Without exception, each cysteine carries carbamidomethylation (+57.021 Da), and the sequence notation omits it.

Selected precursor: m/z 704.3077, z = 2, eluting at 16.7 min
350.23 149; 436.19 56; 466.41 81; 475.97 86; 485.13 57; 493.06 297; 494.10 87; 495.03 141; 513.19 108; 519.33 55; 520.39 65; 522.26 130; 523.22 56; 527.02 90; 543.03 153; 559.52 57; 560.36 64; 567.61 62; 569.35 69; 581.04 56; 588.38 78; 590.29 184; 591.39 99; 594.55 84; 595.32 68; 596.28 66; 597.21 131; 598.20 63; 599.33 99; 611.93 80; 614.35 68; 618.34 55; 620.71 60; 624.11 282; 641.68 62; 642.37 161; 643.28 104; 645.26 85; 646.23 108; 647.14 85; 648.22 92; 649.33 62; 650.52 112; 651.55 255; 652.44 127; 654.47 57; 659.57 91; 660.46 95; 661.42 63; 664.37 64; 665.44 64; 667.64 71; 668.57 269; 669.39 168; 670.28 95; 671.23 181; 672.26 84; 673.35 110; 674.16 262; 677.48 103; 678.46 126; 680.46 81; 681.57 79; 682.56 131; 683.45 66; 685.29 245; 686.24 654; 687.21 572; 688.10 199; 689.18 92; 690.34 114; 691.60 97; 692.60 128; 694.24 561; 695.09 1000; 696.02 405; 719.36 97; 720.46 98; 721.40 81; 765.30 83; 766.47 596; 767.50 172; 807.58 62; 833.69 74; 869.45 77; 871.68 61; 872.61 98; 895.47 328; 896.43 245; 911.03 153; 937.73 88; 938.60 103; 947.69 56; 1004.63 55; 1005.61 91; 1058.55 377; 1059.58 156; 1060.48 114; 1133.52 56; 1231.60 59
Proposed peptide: YGEYEGNETAFK
Reliability: 99%
Molecular formula: C63H86N14O23 | Calculated monoisotopic mass: 1406.5990 Da | Share of listed intensity explained: 23% | Cleavages seen: 5 of 11 | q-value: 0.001 | From protein: V-type proton ATPase subunit H (LINF_210021600, A0A6L0XCW4) | Neutral mass: 1406.601 Da | Residues whose order the peaks leave open: Y1-G2, G6-E8, T9-K12
Assigned peaks: 466.41 = y(4), 766.47 = y(7), 895.47 = y(8), 1058.55 = y(9), 594.55 = y(10)++, 350.23 = b(3), 513.19 = b(4), 642.37 = b(5), 614.35 = a(5), 695.09 = prec-H2O++, 767.50 = y(7) iso1, 1059.58 = y(9) iso1

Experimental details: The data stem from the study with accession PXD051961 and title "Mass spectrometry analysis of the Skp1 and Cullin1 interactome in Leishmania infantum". Biological source: Leishmania infantum. Promastigote NP-40 lysates (20 mg protein) immunoprecipitated with anti-myc beads, on-bead trypsin digestion, C18 StageTip desalting; EASY-nLC PicoFrit C18 65 min gradient, Orbitrap Velos DDA top20 CID; Proteome Discoverer/Sequest. The protease here was trypsin. The mass spectrometer used was LTQ Orbitrap Velos, with CID as the fragmentation method. The fragment scans are low resolution (about ±0.5 m/z).